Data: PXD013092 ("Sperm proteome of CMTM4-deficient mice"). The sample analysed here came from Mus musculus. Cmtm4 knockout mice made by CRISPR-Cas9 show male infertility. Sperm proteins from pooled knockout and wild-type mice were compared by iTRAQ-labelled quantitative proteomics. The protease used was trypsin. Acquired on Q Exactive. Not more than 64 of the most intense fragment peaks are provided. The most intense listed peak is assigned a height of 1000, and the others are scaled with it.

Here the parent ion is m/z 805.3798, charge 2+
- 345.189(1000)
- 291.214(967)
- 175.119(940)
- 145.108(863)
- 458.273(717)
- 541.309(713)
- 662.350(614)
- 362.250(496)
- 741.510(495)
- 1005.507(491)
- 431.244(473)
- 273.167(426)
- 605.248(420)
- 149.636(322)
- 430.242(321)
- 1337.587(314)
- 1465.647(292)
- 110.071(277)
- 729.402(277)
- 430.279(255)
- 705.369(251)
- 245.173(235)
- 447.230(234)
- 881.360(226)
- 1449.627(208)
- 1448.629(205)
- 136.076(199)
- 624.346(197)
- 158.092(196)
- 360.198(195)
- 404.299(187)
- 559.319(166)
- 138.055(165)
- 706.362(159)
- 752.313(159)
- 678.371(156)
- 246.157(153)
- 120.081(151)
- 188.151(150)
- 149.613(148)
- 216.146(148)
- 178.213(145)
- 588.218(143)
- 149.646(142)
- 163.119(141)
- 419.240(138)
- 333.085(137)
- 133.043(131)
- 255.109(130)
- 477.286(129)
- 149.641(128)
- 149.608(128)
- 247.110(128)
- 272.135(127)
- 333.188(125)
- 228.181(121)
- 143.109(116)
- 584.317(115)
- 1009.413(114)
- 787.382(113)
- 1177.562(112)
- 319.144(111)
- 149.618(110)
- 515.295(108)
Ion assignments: 175.119 = y1, 360.198 = y3, 729.402 = y6, 1005.507 = y8, 1177.562 = y10, 1337.587 = y11, 273.167 = b1, 605.248 = b4, 752.313 = b5, 881.360 = b6, 1009.413 = b7, 158.092 = y1-NH3, 272.135 = y2-NH3, 584.317 = y5-NH3, 588.218 = b4-NH3, 245.173 = a1, 333.085 = int(C(+57.02)GD), 120.081 = immonium F, 133.043 = immonium C(cam), 145.108 = whole tag
Interpretation: (+144.10)-QC(+57.02)GDFEQQLANR (almost certain, 99%)
Elemental formula: C63[13C]3H104N21[15N]O23S | Calculated mass: 1608.7436 Da | Mass error: +0.9 ppm | Explained intensity: 33% | Cleavages seen: 8 of 11 | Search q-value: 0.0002 | From protein: Conserved oligomeric Golgi complex subunit 7 (Cog7, Q3UM29) | Measured neutral mass: 1608.745 Da